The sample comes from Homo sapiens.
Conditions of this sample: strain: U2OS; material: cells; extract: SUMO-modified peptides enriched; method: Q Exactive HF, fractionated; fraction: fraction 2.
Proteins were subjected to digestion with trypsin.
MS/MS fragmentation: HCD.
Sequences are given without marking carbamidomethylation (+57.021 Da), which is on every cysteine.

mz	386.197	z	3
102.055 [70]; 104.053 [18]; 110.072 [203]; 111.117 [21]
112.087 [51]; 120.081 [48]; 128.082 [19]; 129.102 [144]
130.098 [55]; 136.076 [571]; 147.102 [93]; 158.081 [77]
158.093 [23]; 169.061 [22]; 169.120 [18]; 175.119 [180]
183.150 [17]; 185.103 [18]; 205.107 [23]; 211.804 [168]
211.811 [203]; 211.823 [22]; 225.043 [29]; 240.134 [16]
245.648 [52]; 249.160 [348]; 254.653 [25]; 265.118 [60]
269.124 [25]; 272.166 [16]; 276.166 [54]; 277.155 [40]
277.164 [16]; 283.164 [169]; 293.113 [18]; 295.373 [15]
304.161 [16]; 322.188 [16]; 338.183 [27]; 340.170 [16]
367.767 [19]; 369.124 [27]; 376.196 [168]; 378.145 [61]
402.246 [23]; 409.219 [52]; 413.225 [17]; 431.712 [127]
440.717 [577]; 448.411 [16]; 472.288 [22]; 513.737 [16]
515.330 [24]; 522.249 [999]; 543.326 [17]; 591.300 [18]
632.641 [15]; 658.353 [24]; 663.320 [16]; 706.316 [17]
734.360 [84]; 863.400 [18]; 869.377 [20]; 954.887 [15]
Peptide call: LYEADRSFR [99%]
Explained intensity: 67%; Bond coverage: 7 of 8; Source protein: Autism susceptibility gene 2 protein (AUTS2, Q8WXX7); Organism: Homo sapiens
Peak assignments:
102.055 [70] immonium E; 104.053 [18] n/a; 110.072 [203] n/a; 111.117 [21] n/a
112.087 [51] immonium R-NH3; 120.081 [48] immonium F; 128.082 [19] n/a; 129.102 [144] n/a
130.098 [55] n/a; 136.076 [571] immonium Y; 147.102 [93] n/a; 158.081 [77] n/a
158.093 [23] y1-NH3; 169.061 [22] n/a; 169.120 [18] n/a; 175.119 [180] y1
183.150 [17] n/a; 185.103 [18] n/a; 205.107 [23] n/a; 211.804 [168] n/a
211.811 [203] n/a; 211.823 [22] n/a; 225.043 [29] n/a; 240.134 [16] n/a
245.648 [52] n/a; 249.160 [348] a2; 254.653 [25] n/a; 265.118 [60] internal YE-CO
269.124 [25] n/a; 272.166 [16] n/a; 276.166 [54] n/a; 277.155 [40] b2
277.164 [16] n/a; 283.164 [169] y4²⁺; 293.113 [18] internal YE; 295.373 [15] n/a
304.161 [16] n/a; 322.188 [16] y2; 338.183 [27] n/a; 340.170 [16] n/a
367.767 [19] n/a; 369.124 [27] n/a; 376.196 [168] y6²⁺; 378.145 [61] n/a
402.246 [23] n/a; 409.219 [52] y3; 413.225 [17] n/a; 431.712 [127] y7-H2O²⁺
440.717 [577] y7²⁺; 448.411 [16] n/a; 472.288 [22] n/a; 513.737 [16] y8-NH3²⁺
515.330 [24] n/a; 522.249 [999] y8²⁺; 543.326 [17] n/a; 591.300 [18] n/a
632.641 [15] n/a; 658.353 [24] n/a; 663.320 [16] y5-NH3; 706.316 [17] n/a
734.360 [84] y6-NH3; 863.400 [18] y7-NH3; 869.377 [20] n/a; 954.887 [15] n/a